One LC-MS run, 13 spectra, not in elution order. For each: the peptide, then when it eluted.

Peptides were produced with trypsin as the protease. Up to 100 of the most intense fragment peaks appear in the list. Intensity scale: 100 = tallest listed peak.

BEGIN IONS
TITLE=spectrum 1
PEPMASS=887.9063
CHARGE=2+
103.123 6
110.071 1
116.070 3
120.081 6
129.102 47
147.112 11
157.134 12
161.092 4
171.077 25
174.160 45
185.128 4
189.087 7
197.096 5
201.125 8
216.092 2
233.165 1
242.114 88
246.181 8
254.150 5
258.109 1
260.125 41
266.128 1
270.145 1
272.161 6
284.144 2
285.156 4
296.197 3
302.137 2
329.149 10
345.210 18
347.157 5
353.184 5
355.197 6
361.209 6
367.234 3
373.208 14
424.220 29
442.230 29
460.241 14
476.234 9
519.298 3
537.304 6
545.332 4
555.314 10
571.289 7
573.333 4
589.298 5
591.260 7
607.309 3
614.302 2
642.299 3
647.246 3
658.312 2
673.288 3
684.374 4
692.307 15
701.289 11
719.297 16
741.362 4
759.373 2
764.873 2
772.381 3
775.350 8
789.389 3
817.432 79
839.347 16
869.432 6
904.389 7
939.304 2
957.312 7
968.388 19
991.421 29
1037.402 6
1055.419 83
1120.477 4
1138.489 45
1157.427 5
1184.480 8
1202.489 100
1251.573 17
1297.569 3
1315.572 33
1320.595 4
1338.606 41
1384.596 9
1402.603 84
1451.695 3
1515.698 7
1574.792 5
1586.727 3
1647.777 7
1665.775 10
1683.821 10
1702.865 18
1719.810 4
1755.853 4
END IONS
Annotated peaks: 147.112 y1 +K, 246.181 y2 +V, 361.209 y3 +D, 476.234 y4 +D, 591.260 y5 +D, 692.307 y6 +T, 839.347 y7 +M[Oxidation], 968.388 y8 +E, 1055.419 y9 +S, 1202.489 y10 +F, 1315.572 y11 +L, 1402.603 y12 +S, 1515.698 y13 +I, 1586.727 y14 +A, 189.087 b2 +ST, 260.125 b3 +A, 373.208 b4 +I, 460.241 b5 +S, 129.102 y1-H2O, 775.350 y7-CH4SO, 904.389 y8-CH4SO, 991.421 y9-CH4SO, 1037.402 y9-H2O, 1138.489 y10-CH4SO, 1184.480 y10-H2O, 1251.573 y11-CH4SO, 1297.569 y11-H2O, 1338.606 y12-CH4SO, 1384.596 y12-H2O, 1451.695 y13-CH4SO, 171.077 b2-H2O, 242.114 b3-H2O, 355.197 b4-H2O, 442.230 b5-H2O, 555.314 b6-H2O, 161.092 a2, 345.210 a4, 157.134 int(AI-CO), 185.128 int(AI), 201.125 int(IS), 254.150 int(AIS-H2O), 272.161 int(AIS), 120.081 immonium F
Top candidate: STAISLFSEM[Oxidation]TDDDVK
Certainty: confident
Recorded at 41.3 min

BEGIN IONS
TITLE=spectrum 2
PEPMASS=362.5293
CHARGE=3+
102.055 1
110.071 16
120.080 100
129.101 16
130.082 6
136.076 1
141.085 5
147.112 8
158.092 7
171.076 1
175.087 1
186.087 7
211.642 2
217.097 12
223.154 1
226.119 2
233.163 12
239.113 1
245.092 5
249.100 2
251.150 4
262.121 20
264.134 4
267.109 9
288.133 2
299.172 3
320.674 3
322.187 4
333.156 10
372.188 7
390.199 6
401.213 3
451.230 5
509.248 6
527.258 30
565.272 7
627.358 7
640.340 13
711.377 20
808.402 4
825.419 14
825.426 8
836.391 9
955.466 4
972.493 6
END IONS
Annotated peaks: 147.112 y1 +K, 390.199 y3 +EN, 527.258 y4 +H, 264.134 y4++, 640.340 y5 +I, 320.674 y5++, 711.377 y6 +A, 825.419 y7 +N, 972.493 y8 +F, 825.426 b7, 129.101 y1-H2O, 372.188 y3-H2O, 509.248 y4-H2O, 955.466 y8-NH3, 808.402 b7-NH3, 233.163 a2, 158.092 int(NA-CO), 186.087 int(NA), 223.154 int(IH-CO), 239.113 int(HE-CO), 249.100 int(HE-H2O), 251.150 int(IH), 267.109 int(HE), 299.172 int(NAI), 322.187 int(AIH), 333.156 int(FNA), 451.230 int(AIHE), 102.055 immonium E, 110.071 immonium H, 120.080 immonium F
Top candidate: IFNAIHENK
Certainty: confident
Recorded at 6.8 min

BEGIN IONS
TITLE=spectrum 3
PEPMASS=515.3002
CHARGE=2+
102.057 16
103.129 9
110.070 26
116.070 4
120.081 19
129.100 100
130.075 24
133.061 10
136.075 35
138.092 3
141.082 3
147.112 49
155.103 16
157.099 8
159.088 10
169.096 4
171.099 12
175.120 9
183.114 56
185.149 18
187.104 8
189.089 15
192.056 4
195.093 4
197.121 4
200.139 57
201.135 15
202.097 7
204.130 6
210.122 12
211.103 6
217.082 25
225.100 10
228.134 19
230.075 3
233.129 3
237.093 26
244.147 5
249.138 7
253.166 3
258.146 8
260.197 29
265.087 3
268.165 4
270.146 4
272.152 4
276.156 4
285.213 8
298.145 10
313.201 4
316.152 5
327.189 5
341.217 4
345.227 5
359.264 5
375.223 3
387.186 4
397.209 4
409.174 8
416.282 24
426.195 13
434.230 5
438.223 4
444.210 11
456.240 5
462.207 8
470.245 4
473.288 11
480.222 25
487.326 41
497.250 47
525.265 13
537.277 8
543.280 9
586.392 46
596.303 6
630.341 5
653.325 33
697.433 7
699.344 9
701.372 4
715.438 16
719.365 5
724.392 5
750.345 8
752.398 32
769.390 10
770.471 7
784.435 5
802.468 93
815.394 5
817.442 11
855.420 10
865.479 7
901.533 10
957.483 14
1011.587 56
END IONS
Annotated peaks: 147.112 y1 +K, 260.197 y2 +L, 359.264 y3 +V, 416.282 y4 +G, 487.326 y5 +A, 586.392 y6 +V, 715.438 y7 +E, 802.468 y8 +S, 901.533 y9 +V, 228.134 b2 +QV, 444.210 b4 +SE, 543.280 b5 +V, 697.433 y7-H2O, 210.122 b2-H2O, 298.145 b3-NH3, 426.195 b4-H2O, 525.265 b5-H2O, 596.303 b6-H2O, 653.325 b7-H2O, 752.398 b8-H2O, 865.479 b9-H2O, 200.139 a2, 316.152 int(VSE), 341.217 int(AGVL), 387.186 int(SEVA)
Top candidate: QVSEVAGVLK
Certainty: confident
Recorded at 18.5 min

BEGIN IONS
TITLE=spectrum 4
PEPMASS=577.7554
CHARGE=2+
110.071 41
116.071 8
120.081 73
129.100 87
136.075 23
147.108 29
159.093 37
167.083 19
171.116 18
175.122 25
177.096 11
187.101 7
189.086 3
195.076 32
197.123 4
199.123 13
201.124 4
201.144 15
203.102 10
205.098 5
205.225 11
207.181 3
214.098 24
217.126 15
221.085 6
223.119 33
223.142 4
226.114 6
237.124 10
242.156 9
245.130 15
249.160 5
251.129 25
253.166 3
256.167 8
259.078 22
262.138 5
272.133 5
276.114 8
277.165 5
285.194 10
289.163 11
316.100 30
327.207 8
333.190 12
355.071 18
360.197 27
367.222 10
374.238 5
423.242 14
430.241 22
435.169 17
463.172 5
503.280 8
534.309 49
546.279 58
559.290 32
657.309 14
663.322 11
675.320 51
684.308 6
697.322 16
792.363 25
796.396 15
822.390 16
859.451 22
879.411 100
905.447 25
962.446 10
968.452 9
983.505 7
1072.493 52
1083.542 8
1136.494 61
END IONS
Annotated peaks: 175.122 y1 +R, 289.163 y2 +N, 360.197 y3 +A, 546.279 y4 +W, 675.320 y5 +E, 822.390 y6 +F, 879.411 y7 +G, 272.133 y2-NH3, 657.309 y5-H2O, 962.446 y8-CH4SO, 259.078 b2-NH3, 316.100 b3-NH3, 463.172 b4-NH3, 120.081 immonium F, 159.093 immonium W
Top candidate: QM[Oxidation]GFEWANR
Certainty: confident
Recorded at 21.0 min

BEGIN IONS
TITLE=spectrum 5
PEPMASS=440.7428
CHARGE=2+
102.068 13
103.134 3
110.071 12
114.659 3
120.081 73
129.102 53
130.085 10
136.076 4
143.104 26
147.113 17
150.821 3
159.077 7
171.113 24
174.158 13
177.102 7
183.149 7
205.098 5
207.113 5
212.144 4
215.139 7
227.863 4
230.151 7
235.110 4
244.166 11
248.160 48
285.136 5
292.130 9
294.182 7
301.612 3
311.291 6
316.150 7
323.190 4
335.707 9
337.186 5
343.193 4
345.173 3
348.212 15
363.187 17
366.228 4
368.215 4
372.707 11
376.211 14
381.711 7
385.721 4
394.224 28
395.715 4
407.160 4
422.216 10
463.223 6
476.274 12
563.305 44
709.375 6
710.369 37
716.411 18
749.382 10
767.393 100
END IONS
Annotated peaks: 147.113 y1 +K, 248.160 y2 +T, 363.187 y3 +D, 476.274 y4 +L, 563.305 y5 +S, 710.369 y6 +F, 767.393 y7 +G, 171.113 b2 +LG, 129.102 y1-H2O, 130.085 y1-NH3, 230.151 y2-H2O, 345.173 y3-H2O, 749.382 y7-H2O, 177.102 int(GF-CO), 205.098 int(GF), 207.113 int(FS-CO), 235.110 int(FS), 292.130 int(GFS), 316.150 int(SLD), 120.081 immonium F
Top candidate: LGFSLDTK
Certainty: confident
Recorded at 32.2 min

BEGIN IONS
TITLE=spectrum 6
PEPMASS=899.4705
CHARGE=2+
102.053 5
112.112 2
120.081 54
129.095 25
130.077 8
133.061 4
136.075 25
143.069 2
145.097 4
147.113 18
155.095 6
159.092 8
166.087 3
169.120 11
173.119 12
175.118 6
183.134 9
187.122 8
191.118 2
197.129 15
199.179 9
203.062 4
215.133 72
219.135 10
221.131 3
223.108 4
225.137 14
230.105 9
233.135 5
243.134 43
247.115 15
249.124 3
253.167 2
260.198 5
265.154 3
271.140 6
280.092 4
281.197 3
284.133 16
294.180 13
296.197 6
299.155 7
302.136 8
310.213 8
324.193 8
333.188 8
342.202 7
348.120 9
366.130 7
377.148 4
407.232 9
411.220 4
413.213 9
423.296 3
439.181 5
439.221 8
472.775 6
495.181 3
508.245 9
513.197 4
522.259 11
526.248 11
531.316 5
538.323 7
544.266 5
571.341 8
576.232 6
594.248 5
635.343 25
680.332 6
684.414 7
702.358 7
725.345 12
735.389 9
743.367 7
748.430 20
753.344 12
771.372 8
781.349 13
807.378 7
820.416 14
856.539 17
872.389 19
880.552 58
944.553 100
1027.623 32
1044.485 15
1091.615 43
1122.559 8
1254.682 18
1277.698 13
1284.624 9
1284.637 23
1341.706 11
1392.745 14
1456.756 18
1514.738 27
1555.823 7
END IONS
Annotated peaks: 147.113 y1 +K, 260.198 y2 +I, 407.232 y3 +M[Oxidation], 522.259 y4 +D, 635.343 y5 +L, 748.430 y6 +I, 944.553 y8 +PV, 472.775 y8++, 1091.615 y9 +F, 1254.682 y10 +Y, 1341.706 y11 +S, 1456.756 y12 +D, 1555.823 y13 +V, 243.134 b2 +EI, 342.202 b3 +V, 544.266 b5 +DS, 571.341 y5-CH4SO, 880.552 y8-CH4SO, 1027.623 y9-CH4SO, 1392.745 y12-CH4SO, 324.193 b3-H2O, 439.221 b4-H2O, 526.248 b5-H2O, 102.053 a1, 302.136 int(VDS), 310.213 int(PVI), 348.120 int(DSY-H2O), 366.130 int(DSY), 423.296 int(PVIL), 513.197 int(DSYF), 538.323 int(PVILD), 120.081 immonium F, 136.075 immonium Y
Top candidate: EIVDSYFPVILDM[Oxidation]IK
Certainty: confident
Recorded at 77.1 min

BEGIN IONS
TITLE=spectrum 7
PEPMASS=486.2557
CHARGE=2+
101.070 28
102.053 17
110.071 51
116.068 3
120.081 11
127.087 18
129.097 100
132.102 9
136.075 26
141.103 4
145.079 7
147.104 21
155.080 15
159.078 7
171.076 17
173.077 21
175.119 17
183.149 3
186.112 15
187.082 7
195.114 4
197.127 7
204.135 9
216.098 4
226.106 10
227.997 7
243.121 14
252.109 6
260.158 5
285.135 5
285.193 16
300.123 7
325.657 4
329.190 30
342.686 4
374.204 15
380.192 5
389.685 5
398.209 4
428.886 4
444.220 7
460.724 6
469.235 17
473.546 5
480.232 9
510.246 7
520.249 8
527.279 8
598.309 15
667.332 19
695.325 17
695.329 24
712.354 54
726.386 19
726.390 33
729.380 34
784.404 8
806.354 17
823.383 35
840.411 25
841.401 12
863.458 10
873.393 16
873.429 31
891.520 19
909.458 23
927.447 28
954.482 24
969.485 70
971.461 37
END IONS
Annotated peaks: 132.102 y1 +L, 260.158 y2 +Q, 374.204 y3 +N, 527.279 b4, 598.309 b5 +A, 712.354 b6 +N, 840.411 b7 +Q, 510.246 b4-NH3, 695.325 b6-NH3, 823.383 b7-NH3, 101.070 immonium Q, 110.071 immonium H, 120.081 immonium F
Top candidate: KFHNANQL
Certainty: fairly confident
Recorded at 4.7 min

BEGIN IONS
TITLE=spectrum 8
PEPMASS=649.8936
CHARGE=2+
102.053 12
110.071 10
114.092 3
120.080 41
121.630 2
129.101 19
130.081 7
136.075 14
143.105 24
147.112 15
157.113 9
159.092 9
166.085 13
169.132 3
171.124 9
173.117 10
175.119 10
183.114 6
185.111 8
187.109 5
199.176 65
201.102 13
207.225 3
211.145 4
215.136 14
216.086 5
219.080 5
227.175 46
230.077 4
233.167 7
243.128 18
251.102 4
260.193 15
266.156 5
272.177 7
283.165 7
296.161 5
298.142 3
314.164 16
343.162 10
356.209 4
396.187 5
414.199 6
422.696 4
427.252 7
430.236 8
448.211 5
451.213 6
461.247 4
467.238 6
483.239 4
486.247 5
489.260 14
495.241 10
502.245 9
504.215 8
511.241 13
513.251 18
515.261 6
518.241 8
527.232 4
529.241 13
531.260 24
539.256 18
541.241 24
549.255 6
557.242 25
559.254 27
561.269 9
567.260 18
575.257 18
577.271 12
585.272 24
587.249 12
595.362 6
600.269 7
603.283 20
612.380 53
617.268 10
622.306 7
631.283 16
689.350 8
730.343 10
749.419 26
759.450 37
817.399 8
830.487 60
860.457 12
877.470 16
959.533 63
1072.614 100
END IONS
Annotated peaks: 175.119 y1 +R, 612.380 y5, 759.450 y6 +F, 830.487 y7 +A, 959.533 y8 +E, 1072.614 y9 +L, 227.175 b2 +II, 427.252 int(ILEA), 102.053 immonium E, 120.080 immonium F
Top candidate: IILEAFPNLLR
Certainty: confident
Recorded at 67.4 min

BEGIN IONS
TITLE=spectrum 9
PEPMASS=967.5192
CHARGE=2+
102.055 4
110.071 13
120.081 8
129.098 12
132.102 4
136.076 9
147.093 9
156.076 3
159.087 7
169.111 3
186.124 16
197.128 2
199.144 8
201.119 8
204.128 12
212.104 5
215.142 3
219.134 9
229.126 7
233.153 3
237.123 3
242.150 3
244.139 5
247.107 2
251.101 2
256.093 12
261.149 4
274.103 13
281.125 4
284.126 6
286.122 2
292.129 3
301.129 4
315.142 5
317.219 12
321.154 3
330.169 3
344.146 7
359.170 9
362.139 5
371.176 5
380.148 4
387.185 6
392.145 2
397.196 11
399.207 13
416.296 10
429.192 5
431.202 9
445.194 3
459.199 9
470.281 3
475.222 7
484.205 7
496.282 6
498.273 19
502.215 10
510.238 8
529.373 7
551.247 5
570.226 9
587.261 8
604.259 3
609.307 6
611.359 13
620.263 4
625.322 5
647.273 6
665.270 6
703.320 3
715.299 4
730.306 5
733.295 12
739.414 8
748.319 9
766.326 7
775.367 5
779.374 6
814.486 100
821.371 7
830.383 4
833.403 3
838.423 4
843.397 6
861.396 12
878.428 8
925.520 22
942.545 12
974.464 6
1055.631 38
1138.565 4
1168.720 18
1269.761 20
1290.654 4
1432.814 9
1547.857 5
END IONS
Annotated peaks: 317.219 y3 +LGK, 529.373 y5 +LV, 814.486 y8 +PGM, 942.545 y9 +Q, 1055.631 y10 +L, 1168.720 y11 +I, 1269.761 y12 +T, 1432.814 y13 +Y, 1547.857 y14 +D, 274.103 b3 +GTD, 387.185 b4 +L, 502.215 b5 +D, 665.270 b6 +Y, 766.326 b7 +T, 186.124 y2-H2O, 925.520 y9-NH3, 256.093 b3-H2O, 484.205 b5-H2O, 647.273 b6-H2O, 748.319 b7-H2O, 861.396 b8-H2O, 242.150 int(LQ), 286.122 int(PGM), 330.169 int(TDL), 344.146 int(DLD), 380.148 int(DYT), 399.207 int(PGML), 445.194 int(TDLD), 498.273 int(PGMLV), 611.359 int(PGMLVL), 136.076 immonium Y
Top candidate: GTDLDYTILQPGMLVLGK
Certainty: confident
Recorded at 72.9 min

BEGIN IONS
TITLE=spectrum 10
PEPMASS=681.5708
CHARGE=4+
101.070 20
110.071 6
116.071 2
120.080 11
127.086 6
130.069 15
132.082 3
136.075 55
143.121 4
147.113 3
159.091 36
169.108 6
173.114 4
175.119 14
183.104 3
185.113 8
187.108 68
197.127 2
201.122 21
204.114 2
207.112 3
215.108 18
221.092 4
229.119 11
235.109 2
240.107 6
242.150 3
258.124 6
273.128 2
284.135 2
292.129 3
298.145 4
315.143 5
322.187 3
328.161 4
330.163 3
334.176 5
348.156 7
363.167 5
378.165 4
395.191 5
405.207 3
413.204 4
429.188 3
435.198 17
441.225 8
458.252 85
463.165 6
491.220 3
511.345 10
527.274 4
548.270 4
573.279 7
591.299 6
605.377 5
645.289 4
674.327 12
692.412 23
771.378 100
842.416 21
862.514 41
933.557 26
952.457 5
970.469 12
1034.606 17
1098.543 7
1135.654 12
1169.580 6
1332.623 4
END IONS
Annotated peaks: 175.119 y1 +R, 458.252 y3 +PW, 573.279 y4 +D, 674.327 y5 +T, 771.378 y6 +P, 842.416 y7 +A, 970.469 y8 +Q, 1098.543 y9 +Q, 1169.580 y10 +A, 1332.623 y11 +Y, 378.165 b3 +DVY, 548.270 b5 +GI, 441.225 y3-NH3, 413.204 y7-NH3++, 952.457 y8-H2O, 187.108 a2, 207.112 int(YA-CO), 221.092 int(YG), 235.109 int(YA), 242.150 int(GIA), 258.124 int(AW), 292.129 int(QY), 315.143 int(WQ), 328.161 int(AQQ), 334.176 int(YGI), 363.167 int(QYA), 429.188 int(NWQ), 101.070 immonium Q, 136.075 immonium Y, 159.091 immonium W
Top candidate: DVYGIAWASNWQYAQQAPTDPWR
Certainty: confident
Recorded at 69.9 min

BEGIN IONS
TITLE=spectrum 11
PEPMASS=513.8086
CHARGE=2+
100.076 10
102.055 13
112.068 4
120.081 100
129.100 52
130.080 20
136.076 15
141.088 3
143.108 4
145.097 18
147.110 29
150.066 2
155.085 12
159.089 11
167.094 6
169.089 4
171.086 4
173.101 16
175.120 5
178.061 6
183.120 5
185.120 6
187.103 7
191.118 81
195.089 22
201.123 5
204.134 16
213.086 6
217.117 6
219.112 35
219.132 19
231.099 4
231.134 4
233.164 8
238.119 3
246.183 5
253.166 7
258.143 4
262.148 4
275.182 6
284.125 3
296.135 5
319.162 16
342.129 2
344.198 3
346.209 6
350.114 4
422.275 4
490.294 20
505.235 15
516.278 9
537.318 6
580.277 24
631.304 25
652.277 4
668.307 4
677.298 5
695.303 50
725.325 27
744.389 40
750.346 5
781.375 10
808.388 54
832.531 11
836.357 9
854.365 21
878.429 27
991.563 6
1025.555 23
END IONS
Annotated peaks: 147.110 y1 +K, 246.183 y2 +V, 490.294 y4 +PF, 832.531 y7 +TKI, 195.089 b2 +GH, 296.135 b3 +T, 537.318 b5 +KI, 167.094 a2, 120.081 immonium F
Top candidate: GHTKIPFVK
Certainty: fairly confident
Recorded at 8.4 min

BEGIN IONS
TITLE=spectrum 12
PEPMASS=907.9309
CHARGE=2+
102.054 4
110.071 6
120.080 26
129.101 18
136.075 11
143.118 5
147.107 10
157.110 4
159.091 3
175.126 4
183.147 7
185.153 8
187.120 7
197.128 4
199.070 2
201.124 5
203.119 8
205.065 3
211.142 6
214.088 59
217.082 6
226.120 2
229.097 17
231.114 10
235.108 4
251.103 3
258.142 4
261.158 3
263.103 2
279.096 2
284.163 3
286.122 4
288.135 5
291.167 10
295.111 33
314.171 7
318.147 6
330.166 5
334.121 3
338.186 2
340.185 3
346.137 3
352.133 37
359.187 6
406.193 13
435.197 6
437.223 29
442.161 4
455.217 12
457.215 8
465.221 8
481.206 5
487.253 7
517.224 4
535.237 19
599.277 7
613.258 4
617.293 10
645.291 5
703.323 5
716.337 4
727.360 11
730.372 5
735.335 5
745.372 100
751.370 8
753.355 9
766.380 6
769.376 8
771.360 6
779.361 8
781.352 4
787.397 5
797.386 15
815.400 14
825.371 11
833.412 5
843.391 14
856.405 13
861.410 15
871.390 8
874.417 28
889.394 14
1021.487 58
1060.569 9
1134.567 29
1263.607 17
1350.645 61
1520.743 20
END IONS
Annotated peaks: 291.167 y3 +GSK, 406.193 y4 +D, 535.237 y5 +E, 745.372 y7 +PI, 874.417 y8 +E, 1021.487 y9 +F, 1134.567 y10 +I, 1263.607 y11 +E, 1350.645 y12 +S, 1520.743 y14 +GI, 295.111 b2 +FM[Oxidation], 352.133 b3 +G, 465.221 b4 +I, 129.101 y1-H2O, 517.224 y5-H2O, 727.360 y7-H2O, 856.405 y8-H2O, 231.114 b2-CH4SO, 288.135 b3-CH4SO, 334.121 b3-H2O, 617.293 b6-CH4SO, 730.372 b7-CH4SO, 437.223 a4, 199.070 int(SE-H2O), 201.124 int(IS), 205.065 int(M[Oxidation]G), 217.082 int(SE), 261.158 int(IF), 318.147 int(M[Oxidation]GI), 330.166 int(ISE), 340.185 int(EPI), 455.217 int(PIED), 487.253 int(IFEP), 102.054 immonium E, 120.080 immonium F
Top candidate: FM[Oxidation]GISEIFEPIEDGSK
Certainty: confident
Recorded at 60.4 min

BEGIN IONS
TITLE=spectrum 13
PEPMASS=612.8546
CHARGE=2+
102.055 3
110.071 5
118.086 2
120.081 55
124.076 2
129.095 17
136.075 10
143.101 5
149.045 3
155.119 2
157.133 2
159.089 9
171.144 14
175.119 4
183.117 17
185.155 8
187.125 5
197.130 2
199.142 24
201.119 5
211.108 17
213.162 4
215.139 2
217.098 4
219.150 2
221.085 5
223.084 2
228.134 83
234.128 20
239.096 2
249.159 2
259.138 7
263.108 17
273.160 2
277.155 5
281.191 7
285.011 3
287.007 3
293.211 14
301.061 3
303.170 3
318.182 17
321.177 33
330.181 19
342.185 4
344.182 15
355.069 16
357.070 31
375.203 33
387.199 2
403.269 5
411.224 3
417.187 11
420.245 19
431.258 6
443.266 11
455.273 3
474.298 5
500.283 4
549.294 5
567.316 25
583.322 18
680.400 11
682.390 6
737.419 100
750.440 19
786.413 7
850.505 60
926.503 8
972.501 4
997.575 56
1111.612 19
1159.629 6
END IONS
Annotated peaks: 321.177 y3 +SSK, 420.245 y4 +V, 567.316 y5 +F, 680.400 y6 +L, 737.419 y7 +G, 850.505 y8 +L, 997.575 y9 +F, 1111.612 y10 +N, 228.134 b2 +IN, 375.203 b3 +F, 303.170 y3-H2O, 211.108 b2-NH3, 318.182 int(FLG), 120.081 immonium F
Top candidate: INFLGLFVSSK
Certainty: confident
Recorded at 73.5 min